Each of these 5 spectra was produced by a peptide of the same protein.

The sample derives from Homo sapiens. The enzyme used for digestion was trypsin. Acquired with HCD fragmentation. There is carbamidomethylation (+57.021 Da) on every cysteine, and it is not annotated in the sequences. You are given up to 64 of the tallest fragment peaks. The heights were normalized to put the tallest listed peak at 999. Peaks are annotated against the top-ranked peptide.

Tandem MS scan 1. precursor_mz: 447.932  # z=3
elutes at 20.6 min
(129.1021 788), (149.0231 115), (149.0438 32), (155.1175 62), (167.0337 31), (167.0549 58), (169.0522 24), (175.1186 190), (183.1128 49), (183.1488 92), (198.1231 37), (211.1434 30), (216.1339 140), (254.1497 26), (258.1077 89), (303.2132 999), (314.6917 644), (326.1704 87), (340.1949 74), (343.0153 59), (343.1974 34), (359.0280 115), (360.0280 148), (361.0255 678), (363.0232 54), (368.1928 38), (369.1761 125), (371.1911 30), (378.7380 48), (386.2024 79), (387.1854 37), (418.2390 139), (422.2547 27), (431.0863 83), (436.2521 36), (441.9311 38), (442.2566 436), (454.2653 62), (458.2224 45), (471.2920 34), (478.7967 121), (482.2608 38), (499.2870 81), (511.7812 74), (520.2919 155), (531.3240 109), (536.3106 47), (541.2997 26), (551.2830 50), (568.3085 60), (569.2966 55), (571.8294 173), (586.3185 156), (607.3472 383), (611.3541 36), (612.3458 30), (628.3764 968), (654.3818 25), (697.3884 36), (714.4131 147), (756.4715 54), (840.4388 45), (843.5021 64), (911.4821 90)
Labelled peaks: 175.1186 y1, 183.1128 b2-NH3, 183.1488 internal PI-CO, 198.1231 internal SK-H2O, 211.1434 internal PI, 216.1339 internal SK, 254.1497 b3-NH3, 258.1077 internal AAD, 303.2132 y2, 314.6917 y5++, 326.1704 internal PID, 368.1928 b4-H2O, 369.1761 b4-NH3, 371.1911 internal AADL, 378.7380 y6++, 386.2024 b4, 387.1854 internal ADLS, 418.2390 y3, 422.2547 y7++, 441.9311 precursor-H2O+++, 442.2566 precursor-NH3+++, 454.2653 b9-NH3++, 471.2920 a5, 478.7967 y8++, 482.2608 b5-NH3, 499.2870 b5, 511.7812 b10-NH3++, 520.2919 b10++, 531.3240 y4, 536.3106 y9++, 568.3085 b6-H2O, 569.2966 b6-NH3, 571.8294 y10++, 586.3185 b6, 607.3472 y11++, 611.3541 y5-NH3, 628.3764 y5, 697.3884 b7-NH3, 714.4131 b7, 756.4715 y6, 843.5021 y7
Rank 1: KAADLSKPIDKR (0.99)

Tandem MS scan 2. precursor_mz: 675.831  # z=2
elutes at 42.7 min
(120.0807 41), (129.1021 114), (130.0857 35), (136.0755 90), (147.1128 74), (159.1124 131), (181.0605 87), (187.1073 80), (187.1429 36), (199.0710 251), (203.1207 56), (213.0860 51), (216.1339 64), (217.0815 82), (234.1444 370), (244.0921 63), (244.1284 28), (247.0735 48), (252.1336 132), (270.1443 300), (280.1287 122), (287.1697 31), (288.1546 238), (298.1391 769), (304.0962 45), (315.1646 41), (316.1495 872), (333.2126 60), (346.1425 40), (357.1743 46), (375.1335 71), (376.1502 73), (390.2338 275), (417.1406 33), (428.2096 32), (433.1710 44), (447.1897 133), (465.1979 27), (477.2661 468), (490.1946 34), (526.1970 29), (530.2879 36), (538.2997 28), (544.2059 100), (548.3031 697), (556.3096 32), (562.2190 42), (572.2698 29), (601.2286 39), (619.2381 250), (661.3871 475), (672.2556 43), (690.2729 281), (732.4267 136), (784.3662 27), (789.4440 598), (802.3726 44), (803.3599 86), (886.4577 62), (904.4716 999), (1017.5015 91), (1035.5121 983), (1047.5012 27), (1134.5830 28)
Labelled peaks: 129.1021 y1-H2O, 130.0857 y1-NH3, 147.1128 y1, 159.1124 internal SV-CO, 187.1073 internal SV, 199.0710 b2-H2O, 216.1339 y2-H2O, 217.0815 b2, 234.1444 y2, 244.0921 internal DGA, 244.1284 internal SGV, 247.0735 internal MD, 288.1546 a3, 298.1391 b3-H2O, 304.0962 internal MDG, 315.1646 internal ASGV, 316.1495 b3, 333.2126 y3, 346.1425 internal VMD, 357.1743 internal DGAI, 375.1335 internal MDGA, 390.2338 y4, 433.1710 internal SVMD, 447.1897 b4, 477.2661 y5, 530.2879 y6-H2O, 544.2059 b5-H2O, 548.3031 y6, 562.2190 b5, 601.2286 b6-H2O, 619.2381 b6, 661.3871 y7, 690.2729 b7, 732.4267 y8, 789.4440 y9, 803.3599 b8, 886.4577 y10-H2O, 904.4716 y10, 1017.5015 y11-H2O, 1035.5121 y11, 1134.5830 y12
Rank 1: [Acetyl]-SSVMDGAIASGVSK (0.99)

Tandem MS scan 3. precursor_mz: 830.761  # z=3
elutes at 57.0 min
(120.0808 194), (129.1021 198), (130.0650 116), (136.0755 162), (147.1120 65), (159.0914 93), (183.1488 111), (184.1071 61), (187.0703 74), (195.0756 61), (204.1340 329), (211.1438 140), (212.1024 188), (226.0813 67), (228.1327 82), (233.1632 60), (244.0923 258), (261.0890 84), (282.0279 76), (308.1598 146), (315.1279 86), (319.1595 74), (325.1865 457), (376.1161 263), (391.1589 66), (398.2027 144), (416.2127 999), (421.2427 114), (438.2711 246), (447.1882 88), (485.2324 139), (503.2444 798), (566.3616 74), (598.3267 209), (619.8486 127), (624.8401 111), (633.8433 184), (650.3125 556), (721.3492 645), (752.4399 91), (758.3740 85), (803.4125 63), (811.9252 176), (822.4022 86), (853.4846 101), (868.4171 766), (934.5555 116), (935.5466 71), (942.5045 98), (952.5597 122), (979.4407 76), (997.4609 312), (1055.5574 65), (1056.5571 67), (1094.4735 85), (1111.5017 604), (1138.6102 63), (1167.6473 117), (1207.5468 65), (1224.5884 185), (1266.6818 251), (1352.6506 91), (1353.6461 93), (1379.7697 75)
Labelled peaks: 120.0808 immonium F, 129.1021 y1-H2O, 147.1120 y1, 159.0914 immonium W, 183.1488 internal PL-CO, 184.1071 a2, 187.0703 internal GE, 195.0756 b2-NH3, 204.1340 y2, 211.1438 internal PL, 212.1024 b2, 226.0813 internal NE-H2O, 228.1327 internal LN, 244.0923 internal NE, 308.1598 b3-NH3, 315.1279 internal GEGA, 319.1595 y3, 325.1865 b3, 391.1589 internal NEF, 398.2027 y4-H2O, 416.2127 y4, 421.2427 b4-NH3, 438.2711 b4, 447.1882 internal FSPD, 485.2324 y5-H2O, 503.2444 y5, 566.3616 b5, 598.3267 b11++, 624.8401 b12-H2O++, 633.8433 b12++, 650.3125 y6, 721.3492 y7, 752.4399 b6, 803.4125 b15-NH3++, 811.9252 b15++, 853.4846 b7, 868.4171 y8, 934.5555 b8-H2O, 952.5597 b8, 979.4407 y9-H2O, 997.4609 y9, 1094.4735 y10-NH3, 1111.5017 y10, 1138.6102 b10, 1207.5468 y11-NH3, 1224.5884 y11, 1266.6818 b12, 1352.6506 y13, 1353.6461 y13 isotope, 1379.7697 b13
Rank 1: NPLLKWTVGEGALNEFAFSPDGK (0.99)

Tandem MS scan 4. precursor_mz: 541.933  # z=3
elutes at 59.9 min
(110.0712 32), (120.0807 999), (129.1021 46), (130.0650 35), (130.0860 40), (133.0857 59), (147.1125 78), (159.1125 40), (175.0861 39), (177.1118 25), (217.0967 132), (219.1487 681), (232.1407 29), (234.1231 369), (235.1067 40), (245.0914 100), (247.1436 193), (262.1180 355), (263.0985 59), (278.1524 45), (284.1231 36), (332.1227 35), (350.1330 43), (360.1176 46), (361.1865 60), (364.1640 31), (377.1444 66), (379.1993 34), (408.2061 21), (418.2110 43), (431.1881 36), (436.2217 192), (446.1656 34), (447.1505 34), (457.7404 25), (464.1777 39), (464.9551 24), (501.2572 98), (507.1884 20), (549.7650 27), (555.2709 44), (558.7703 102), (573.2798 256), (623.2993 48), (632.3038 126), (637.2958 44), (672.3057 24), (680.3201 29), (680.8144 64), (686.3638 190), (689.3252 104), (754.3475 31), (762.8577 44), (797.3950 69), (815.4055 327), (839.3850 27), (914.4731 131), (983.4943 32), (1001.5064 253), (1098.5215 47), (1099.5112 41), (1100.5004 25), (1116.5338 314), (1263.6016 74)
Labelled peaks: 110.0712 immonium H, 120.0807 immonium F, 129.1021 y1-H2O, 130.0860 y1-NH3, 147.1125 y1, 219.1487 a2, 234.1231 internal FN-CO, 247.1436 b2, 262.1180 internal FN, 278.1524 y2, 332.1227 internal FDS-H2O, 350.1330 internal FDS, 361.1865 b3, 377.1444 internal NFD, 379.1993 y3, 408.2061 y7++, 418.2110 y4-H2O, 436.2217 y4, 457.7404 y8++, 464.1777 internal NFDS, 501.2572 y9++, 549.7650 y10-H2O++, 555.2709 y5-H2O, 558.7703 y10++, 573.2798 y5, 623.2993 b11++, 632.3038 y11++, 680.3201 y12-H2O++, 680.8144 y12-NH3++, 686.3638 y6, 689.3252 y12++, 754.3475 y13-NH3++, 762.8577 y13++, 797.3950 y7-H2O, 815.4055 y7, 914.4731 y8, 983.4943 y9-H2O, 1001.5064 y9, 1098.5215 y10-H2O, 1099.5112 y10-NH3, 1116.5338 y10, 1263.6016 y11
Rank 1: VFNFDSVELHGTMK (0.99)

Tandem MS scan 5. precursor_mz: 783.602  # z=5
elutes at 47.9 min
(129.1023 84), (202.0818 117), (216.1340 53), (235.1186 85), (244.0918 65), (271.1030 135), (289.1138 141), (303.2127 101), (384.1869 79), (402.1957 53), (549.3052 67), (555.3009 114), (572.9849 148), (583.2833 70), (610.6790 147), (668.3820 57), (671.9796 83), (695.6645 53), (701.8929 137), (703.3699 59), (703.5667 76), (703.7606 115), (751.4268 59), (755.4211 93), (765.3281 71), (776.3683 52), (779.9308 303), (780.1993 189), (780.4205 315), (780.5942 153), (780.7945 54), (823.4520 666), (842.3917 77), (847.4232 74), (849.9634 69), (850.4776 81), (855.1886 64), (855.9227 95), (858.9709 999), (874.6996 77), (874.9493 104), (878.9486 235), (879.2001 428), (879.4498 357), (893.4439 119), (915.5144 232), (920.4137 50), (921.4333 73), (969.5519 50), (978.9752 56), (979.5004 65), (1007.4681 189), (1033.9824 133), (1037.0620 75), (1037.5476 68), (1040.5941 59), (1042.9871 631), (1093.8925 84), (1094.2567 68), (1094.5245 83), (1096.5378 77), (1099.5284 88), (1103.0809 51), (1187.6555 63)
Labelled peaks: 129.1023 y1-H2O, 202.0818 b2, 216.1340 internal SK, 235.1186 internal PH, 244.0918 internal DGA, 271.1030 b3-H2O, 289.1138 b3, 303.2127 y2, 384.1869 b4-H2O, 402.1957 b4, 549.3052 y15+++, 555.3009 y4, 572.9849 y16+++, 583.2833 b12++, 610.6790 y17+++, 668.3820 y5, 671.9796 b21+++, 695.6645 b22+++, 701.8929 y12++, 751.4268 y13++, 755.4211 y6, 776.3683 b8-H2O, 779.9308 y14++, 780.1993 precursor-NH3^5, 823.4520 y15++, 849.9634 y16-H2O++, 850.4776 y7-H2O, 855.9227 b18++, 858.9709 y16++, 893.4439 b9, 915.5144 y17++, 921.4333 b19++, 969.5519 y8, 1007.4681 b21++, 1033.9824 b22-H2O++, 1037.0620 y20++, 1040.5941 y9, 1042.9871 b22++, 1094.5245 b11, 1099.5284 b23++, 1187.6555 y10
Rank 1: SNSLPHSAVSNAGSKSSVMDGAIASGVSKFATLSLHDRK (0.99)

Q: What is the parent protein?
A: WD repeat-containing protein 20 (WDR20, Q8TBZ3).

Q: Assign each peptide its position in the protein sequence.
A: KAADLSKPIDKR (83-94), NPLLKWTVGEGALNEFAFSPDGK (211-233), VFNFDSVELHGTMK (246-259), SNSLPHSAVSNAGSKSSVMDGAIASGVSKFATLSLHDRK (432-470), SSVMDGAIASGVSK (447-460).

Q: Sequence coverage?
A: The protein has 569 residues and they cover 88 of them (15%).